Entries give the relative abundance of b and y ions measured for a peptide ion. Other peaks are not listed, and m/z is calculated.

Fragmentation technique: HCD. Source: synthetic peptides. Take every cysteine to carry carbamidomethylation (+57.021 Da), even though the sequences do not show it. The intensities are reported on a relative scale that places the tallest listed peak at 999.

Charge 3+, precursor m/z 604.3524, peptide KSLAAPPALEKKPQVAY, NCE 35
m/z:182.081 | rel_int:589 | assignment:y(1)
m/z:216.134 | rel_int:102 | assignment:b(2)
m/z:236.150 | rel_int:7 | assignment:b(5)²⁺
m/z:253.118 | rel_int:255 | assignment:y(2)
m/z:284.676 | rel_int:256 | assignment:b(6)²⁺
m/z:329.218 | rel_int:56 | assignment:b(3)
m/z:333.203 | rel_int:103 | assignment:b(7)²⁺
m/z:352.187 | rel_int:16 | assignment:y(3)
m/z:368.721 | rel_int:49 | assignment:b(8)²⁺
m/z:400.255 | rel_int:103 | assignment:b(4)
m/z:417.248 | rel_int:30 | assignment:y(7)²⁺
m/z:471.293 | rel_int:999 | assignment:b(5)
m/z:481.769 | rel_int:13 | assignment:y(8)²⁺
m/z:538.311 | rel_int:51 | assignment:y(9)²⁺
m/z:568.345 | rel_int:324 | assignment:b(6)
m/z:573.830 | rel_int:18 | assignment:y(10)²⁺
m/z:577.298 | rel_int:191 | assignment:y(5)
m/z:617.880 | rel_int:27 | assignment:b(12)²⁺
m/z:622.356 | rel_int:191 | assignment:y(11)²⁺
m/z:665.398 | rel_int:15 | assignment:b(7)
m/z:666.406 | rel_int:13 | assignment:b(13)²⁺
m/z:670.882 | rel_int:967 | assignment:y(12)²⁺
m/z:705.393 | rel_int:124 | assignment:y(6)
m/z:706.401 | rel_int:136 | assignment:y(13)²⁺
m/z:730.435 | rel_int:37 | assignment:b(14)²⁺
m/z:736.435 | rel_int:390 | assignment:b(8)
m/z:741.919 | rel_int:60 | assignment:y(14)²⁺
m/z:779.969 | rel_int:27 | assignment:b(15)²⁺
m/z:798.461 | rel_int:51 | assignment:y(15)²⁺
m/z:815.488 | rel_int:27 | assignment:b(16)²⁺
m/z:833.488 | rel_int:101 | assignment:y(7)
m/z:841.977 | rel_int:77 | assignment:y(16)²⁺
m/z:849.519 | rel_int:70 | assignment:b(9)
m/z:962.531 | rel_int:97 | assignment:y(8)
m/z:978.562 | rel_int:24 | assignment:b(10)
m/z:1075.615 | rel_int:44 | assignment:y(9)
m/z:1106.657 | rel_int:10 | assignment:b(11)
m/z:1146.652 | rel_int:26 | assignment:y(10)
m/z:1243.704 | rel_int:81 | assignment:y(11)
m/z:1340.757 | rel_int:49 | assignment:y(12)

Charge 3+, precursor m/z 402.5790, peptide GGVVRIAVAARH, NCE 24
m/z:115.050 | rel_int:47 | assignment:b(2)
m/z:156.077 | rel_int:80 | assignment:y(1)
m/z:192.111 | rel_int:11 | assignment:y(3)²⁺
m/z:214.119 | rel_int:65 | assignment:b(3)
m/z:227.630 | rel_int:165 | assignment:y(4)²⁺
m/z:235.148 | rel_int:64 | assignment:b(5)²⁺
m/z:277.164 | rel_int:124 | assignment:y(5)²⁺
m/z:291.690 | rel_int:39 | assignment:b(6)²⁺
m/z:312.178 | rel_int:30 | assignment:y(2)
m/z:312.682 | rel_int:33 | assignment:y(6)²⁺
m/z:327.208 | rel_int:170 | assignment:b(7)²⁺
m/z:369.224 | rel_int:6 | assignment:y(7)²⁺
m/z:376.742 | rel_int:44 | assignment:b(8)²⁺
m/z:383.215 | rel_int:232 | assignment:y(3)
m/z:412.261 | rel_int:16 | assignment:b(9)²⁺
m/z:447.275 | rel_int:152 | assignment:y(8)²⁺
m/z:447.780 | rel_int:76 | assignment:b(10)²⁺
m/z:454.252 | rel_int:769 | assignment:y(4)
m/z:469.288 | rel_int:143 | assignment:b(5)
m/z:496.809 | rel_int:999 | assignment:y(9)²⁺
m/z:525.830 | rel_int:105 | assignment:b(11)²⁺
m/z:546.343 | rel_int:318 | assignment:y(10)²⁺
m/z:553.320 | rel_int:319 | assignment:y(5)
m/z:574.854 | rel_int:38 | assignment:y(11)²⁺
m/z:582.372 | rel_int:89 | assignment:b(6)
m/z:624.358 | rel_int:73 | assignment:y(6)
m/z:653.409 | rel_int:352 | assignment:b(7)
m/z:737.442 | rel_int:10 | assignment:y(7)
m/z:752.478 | rel_int:95 | assignment:b(8)
m/z:823.515 | rel_int:9 | assignment:b(9)

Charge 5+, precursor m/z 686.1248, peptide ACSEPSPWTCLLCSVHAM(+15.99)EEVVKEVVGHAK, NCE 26
m/z:147.113 | rel_int:95 | assignment:y(1)
m/z:218.150 | rel_int:60 | assignment:y(2)
m/z:232.075 | rel_int:707 | assignment:b(2)
m/z:319.107 | rel_int:104 | assignment:b(3)
m/z:370.208 | rel_int:24 | assignment:y(7)²⁺
m/z:412.230 | rel_int:44 | assignment:y(4)
m/z:434.256 | rel_int:54 | assignment:y(8)²⁺
m/z:448.150 | rel_int:463 | assignment:b(4)
m/z:483.790 | rel_int:31 | assignment:y(9)²⁺
m/z:511.299 | rel_int:39 | assignment:y(5)
m/z:545.202 | rel_int:51 | assignment:b(5)
m/z:560.291 | rel_int:76 | assignment:y(15)³⁺
m/z:593.314 | rel_int:76 | assignment:y(16)³⁺
m/z:610.367 | rel_int:29 | assignment:y(6)
m/z:622.324 | rel_int:92 | assignment:y(17)³⁺
m/z:632.234 | rel_int:543 | assignment:b(6)
m/z:675.668 | rel_int:455 | assignment:y(18)³⁺
m/z:713.363 | rel_int:812 | assignment:y(19)³⁺
m/z:729.287 | rel_int:276 | assignment:b(7)
m/z:735.885 | rel_int:46 | assignment:y(13)²⁺
m/z:739.410 | rel_int:100 | assignment:y(7)
m/z:751.057 | rel_int:684 | assignment:y(20)³⁺
m/z:771.403 | rel_int:100 | assignment:y(14)²⁺
m/z:804.401 | rel_int:935 | assignment:y(21)³⁺
m/z:838.083 | rel_int:999 | assignment:y(22)³⁺
m/z:839.933 | rel_int:147 | assignment:y(15)²⁺
m/z:867.505 | rel_int:81 | assignment:y(8)
m/z:900.110 | rel_int:210 | assignment:y(23)³⁺
m/z:932.461 | rel_int:177 | assignment:y(24)³⁺
m/z:1012.998 | rel_int:67 | assignment:y(18)²⁺

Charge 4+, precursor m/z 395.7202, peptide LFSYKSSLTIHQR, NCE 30
m/z:175.119 | rel_int:266 | assignment:y(1)
m/z:220.622 | rel_int:353 | assignment:y(3)²⁺
m/z:261.160 | rel_int:85 | assignment:b(2)
m/z:277.164 | rel_int:97 | assignment:y(4)²⁺
m/z:303.178 | rel_int:363 | assignment:y(2)
m/z:327.688 | rel_int:121 | assignment:y(5)²⁺
m/z:348.192 | rel_int:17 | assignment:b(3)
m/z:357.209 | rel_int:85 | assignment:y(9)³⁺
m/z:384.230 | rel_int:106 | assignment:y(6)²⁺
m/z:411.563 | rel_int:70 | assignment:y(10)³⁺
m/z:427.746 | rel_int:91 | assignment:y(7)²⁺
m/z:440.236 | rel_int:999 | assignment:y(3)
m/z:440.574 | rel_int:232 | assignment:y(11)³⁺
m/z:471.262 | rel_int:257 | assignment:y(8)²⁺
m/z:489.597 | rel_int:181 | assignment:y(12)³⁺
m/z:535.309 | rel_int:462 | assignment:y(9)²⁺
m/z:553.320 | rel_int:413 | assignment:y(4)
m/z:616.841 | rel_int:85 | assignment:y(10)²⁺
m/z:639.348 | rel_int:31 | assignment:b(11)²⁺
m/z:639.350 | rel_int:31 | assignment:b(5)
m/z:654.368 | rel_int:496 | assignment:y(5)
m/z:660.357 | rel_int:112 | assignment:y(11)²⁺
m/z:767.452 | rel_int:142 | assignment:y(6)
m/z:813.414 | rel_int:45 | assignment:b(7)
m/z:854.484 | rel_int:170 | assignment:y(7)
m/z:941.516 | rel_int:350 | assignment:y(8)
m/z:1069.611 | rel_int:26 | assignment:y(9)